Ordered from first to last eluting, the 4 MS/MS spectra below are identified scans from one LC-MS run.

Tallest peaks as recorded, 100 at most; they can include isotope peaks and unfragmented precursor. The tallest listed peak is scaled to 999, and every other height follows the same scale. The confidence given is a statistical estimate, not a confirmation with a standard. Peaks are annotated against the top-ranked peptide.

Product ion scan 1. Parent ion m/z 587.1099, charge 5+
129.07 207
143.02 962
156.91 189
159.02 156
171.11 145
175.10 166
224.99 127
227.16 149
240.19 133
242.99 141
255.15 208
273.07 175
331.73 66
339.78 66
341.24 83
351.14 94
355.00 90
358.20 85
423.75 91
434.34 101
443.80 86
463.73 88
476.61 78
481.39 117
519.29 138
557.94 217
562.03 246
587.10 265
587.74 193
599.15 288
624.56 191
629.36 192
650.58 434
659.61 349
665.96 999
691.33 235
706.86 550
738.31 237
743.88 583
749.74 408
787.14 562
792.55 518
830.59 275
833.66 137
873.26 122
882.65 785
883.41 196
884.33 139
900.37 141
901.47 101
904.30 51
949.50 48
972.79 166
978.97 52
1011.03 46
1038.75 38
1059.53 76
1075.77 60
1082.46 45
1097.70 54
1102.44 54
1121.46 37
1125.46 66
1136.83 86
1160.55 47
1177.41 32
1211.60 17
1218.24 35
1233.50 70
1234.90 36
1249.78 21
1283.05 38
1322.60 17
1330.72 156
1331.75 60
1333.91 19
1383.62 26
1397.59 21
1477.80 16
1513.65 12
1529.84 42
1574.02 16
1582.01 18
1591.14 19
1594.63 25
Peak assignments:
175.10	y1 +R
659.61	y5
900.37	y7 +LQ
519.29	y8 2+ +H
1136.83	y9 +V
1233.50	y10 +P
1330.72	y11 +P
665.96	y11 2+
1529.84	y13 +AQ
882.65	y15 2+ +PH
1011.03	y17 2+ +EK
1059.53	y18 2+ +P
706.86	y18 3+
749.74	y19 3+ +E
830.59	y21 3+ +LE
171.11	b2 +GL
743.88	y19-H2O 3+
792.55	b15-H2O 2+
143.02	a2
156.91	y2 2+ or y1-H2O
901.47	y7 M+1
1331.75	y11 M+1
Candidate: GLGSQLEEPEKPHAQPPVHLQSLFHR (99%)
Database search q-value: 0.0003

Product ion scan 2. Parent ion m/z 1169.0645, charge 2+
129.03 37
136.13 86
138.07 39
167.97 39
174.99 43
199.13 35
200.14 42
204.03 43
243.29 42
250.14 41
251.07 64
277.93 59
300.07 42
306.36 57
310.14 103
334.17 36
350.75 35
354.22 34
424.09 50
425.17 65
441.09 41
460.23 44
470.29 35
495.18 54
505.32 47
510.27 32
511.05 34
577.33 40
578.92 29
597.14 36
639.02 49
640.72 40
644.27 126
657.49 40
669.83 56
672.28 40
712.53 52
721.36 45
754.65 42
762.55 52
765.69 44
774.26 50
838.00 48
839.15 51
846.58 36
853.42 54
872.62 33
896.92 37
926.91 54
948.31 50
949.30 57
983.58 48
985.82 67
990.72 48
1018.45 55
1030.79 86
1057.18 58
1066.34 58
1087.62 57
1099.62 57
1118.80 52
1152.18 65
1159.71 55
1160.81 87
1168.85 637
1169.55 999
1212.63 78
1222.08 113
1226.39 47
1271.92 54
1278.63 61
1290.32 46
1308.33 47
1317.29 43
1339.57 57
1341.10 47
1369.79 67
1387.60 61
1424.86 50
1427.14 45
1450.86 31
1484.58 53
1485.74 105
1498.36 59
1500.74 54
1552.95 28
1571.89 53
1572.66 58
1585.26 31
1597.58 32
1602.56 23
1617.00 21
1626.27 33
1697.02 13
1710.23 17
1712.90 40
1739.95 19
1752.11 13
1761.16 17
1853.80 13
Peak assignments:
310.14	y2 +YK
425.17	y3 +D
597.14	y5 +TA
983.58	y8 +RET
1369.79	y12
1484.58	y13 +D
1597.58	y14 +L
1697.02	y15 +V
949.30	y17 2+ +SL
1030.79	y18 2+ +Y
277.93	b2 +NY
441.09	b3 +Y
853.42	b7
129.03	y1-H2O
424.09	b3-NH3
510.27	b4-H2O
511.05	b4-NH3
250.14	a2
136.13	imm(Y)
Candidate: NYYSLVLDSALDRETTADYK (99%)
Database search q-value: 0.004

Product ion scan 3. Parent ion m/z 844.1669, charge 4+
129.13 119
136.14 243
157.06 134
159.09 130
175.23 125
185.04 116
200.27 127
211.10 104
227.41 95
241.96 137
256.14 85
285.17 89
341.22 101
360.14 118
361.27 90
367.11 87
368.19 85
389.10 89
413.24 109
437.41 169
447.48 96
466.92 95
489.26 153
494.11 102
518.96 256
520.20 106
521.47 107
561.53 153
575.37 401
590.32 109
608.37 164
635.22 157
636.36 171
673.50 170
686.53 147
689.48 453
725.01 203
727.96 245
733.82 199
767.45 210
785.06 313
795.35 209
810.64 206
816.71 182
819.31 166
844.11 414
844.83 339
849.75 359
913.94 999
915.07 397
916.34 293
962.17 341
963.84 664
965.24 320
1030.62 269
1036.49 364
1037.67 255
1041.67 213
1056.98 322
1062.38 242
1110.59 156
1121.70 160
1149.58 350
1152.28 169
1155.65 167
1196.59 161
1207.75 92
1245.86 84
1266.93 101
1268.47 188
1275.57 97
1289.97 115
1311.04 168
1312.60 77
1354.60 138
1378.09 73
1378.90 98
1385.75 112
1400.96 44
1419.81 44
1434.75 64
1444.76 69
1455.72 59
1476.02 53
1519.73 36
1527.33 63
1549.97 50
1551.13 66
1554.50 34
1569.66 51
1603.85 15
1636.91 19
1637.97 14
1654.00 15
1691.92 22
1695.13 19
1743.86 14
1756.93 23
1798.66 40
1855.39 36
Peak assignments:
175.23	y1 +R
360.14	y3 +GQ
686.53	y7
1268.47	y12
727.96	y14 2+ +GE
785.06	y15 2+ +N
849.75	y16 2+ +E
913.94	y17 2+ +E
963.84	y18 2+ +V
1056.98	y20 2+ +DA
1036.49	b9
518.96	b9 2+
1149.58	b10 +I
575.37	b10 2+
689.48	b12 2+ +LD
725.01	b13 2+ +A
1155.65	b21 2+
157.06	y1-H2O
285.17	y2-H2O
1527.33	b29-H2O 2+
1519.73	a14
136.14	imm(Y)
1037.67	b9 M+1
Candidate: YLLDHAPPEILDAVEENGETCLHQAAALGQR (99%)
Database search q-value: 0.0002

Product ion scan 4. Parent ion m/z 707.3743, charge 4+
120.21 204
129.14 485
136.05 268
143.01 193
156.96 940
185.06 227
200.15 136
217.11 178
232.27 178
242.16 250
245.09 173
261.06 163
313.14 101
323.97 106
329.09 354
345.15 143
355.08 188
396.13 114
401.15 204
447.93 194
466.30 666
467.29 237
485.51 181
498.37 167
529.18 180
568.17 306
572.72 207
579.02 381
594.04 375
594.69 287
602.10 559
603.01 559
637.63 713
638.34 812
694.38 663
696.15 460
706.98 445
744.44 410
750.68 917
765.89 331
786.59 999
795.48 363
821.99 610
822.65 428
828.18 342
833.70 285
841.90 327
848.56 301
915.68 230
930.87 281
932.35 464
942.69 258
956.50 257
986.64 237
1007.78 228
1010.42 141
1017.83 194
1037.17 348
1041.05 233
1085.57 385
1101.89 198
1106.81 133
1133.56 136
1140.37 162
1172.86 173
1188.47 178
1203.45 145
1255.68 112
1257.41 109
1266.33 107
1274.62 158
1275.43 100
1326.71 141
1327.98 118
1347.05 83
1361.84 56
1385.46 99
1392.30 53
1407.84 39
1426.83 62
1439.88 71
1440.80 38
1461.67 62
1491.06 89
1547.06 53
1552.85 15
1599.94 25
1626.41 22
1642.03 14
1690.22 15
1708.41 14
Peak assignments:
232.27	y2 +GR
329.09	y3 +P
466.30	y4 +H
795.48	y7 +DVD
932.35	y8 +H
1203.45	y11 +ATV
1274.62	y12 +A
694.38	y13 2+ +I
750.68	y14 2+ +L
786.59	y15 2+ +A
821.99	y16 2+ +A
143.01	b3 2+ +VKG
485.51	b5 +SL
956.50	b9
1085.57	b10 +E
1255.68	b12 +VA
1439.88	b14 +AL
1552.85	b15 +I
833.70	b24 3+
1041.05	y20-H2O 2+
1007.78	b20-H2O 2+
200.15	a2
1326.71	b13 or b26 2+
1275.43	y12 M+1
1440.80	b14 M+1
Candidate: VKGSLDQLDEVAALIAATVHDVDHPGR (98%)
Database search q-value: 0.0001

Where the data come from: Derived from Mus musculus. Sample details: strain: Swiss; material: brain synaptic membrane fraction; time: postnatal day 15. Protein cleavage by trypsin. The spectra come from Orbitrap Fusion, and fragmentation was by HCD. Fragments were measured at unit resolution, so match them within 0.5 m/z.